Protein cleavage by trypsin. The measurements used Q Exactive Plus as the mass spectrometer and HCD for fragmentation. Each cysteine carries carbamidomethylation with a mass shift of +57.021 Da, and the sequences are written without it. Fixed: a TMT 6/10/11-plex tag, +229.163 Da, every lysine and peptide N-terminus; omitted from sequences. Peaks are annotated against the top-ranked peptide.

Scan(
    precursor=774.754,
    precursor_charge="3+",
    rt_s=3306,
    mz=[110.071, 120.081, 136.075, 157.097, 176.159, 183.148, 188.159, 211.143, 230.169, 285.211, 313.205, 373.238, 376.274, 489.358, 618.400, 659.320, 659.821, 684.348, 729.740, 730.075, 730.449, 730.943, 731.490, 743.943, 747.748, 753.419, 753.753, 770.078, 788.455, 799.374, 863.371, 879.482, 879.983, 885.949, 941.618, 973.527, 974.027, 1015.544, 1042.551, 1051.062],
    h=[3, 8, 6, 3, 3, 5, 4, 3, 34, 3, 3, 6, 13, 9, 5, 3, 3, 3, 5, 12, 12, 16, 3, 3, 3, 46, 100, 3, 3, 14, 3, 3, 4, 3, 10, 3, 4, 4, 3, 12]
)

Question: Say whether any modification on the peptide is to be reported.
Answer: Yes, the peptide is modified: oxidation on M1.

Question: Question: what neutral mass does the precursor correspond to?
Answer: In daltons, 2321.240, from (m/z − 1.00728) × 3.

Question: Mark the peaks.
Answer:
120.081 → imm. F
230.169 → intact tag
376.274 → y1
489.358 → y2
618.400 → y3
684.348 → b4-CH4SO
730.449 → y10++
731.490 → y4
753.419 → precursor-CH4SO+++
753.753 → precursor-CH4SO+++ M+1
799.374 → b5-CH4SO
863.371 → b5
941.618 → y6
973.527 → y14++
974.027 → y14++ M+1

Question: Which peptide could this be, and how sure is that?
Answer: M[+15.9949]NQEDFQSRPILELK
ID confidence: 0.99
Next best: none found

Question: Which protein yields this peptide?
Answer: Engulfment and cell motility protein 1 (Elmo1, Q8BPU7), residues 523 to 537.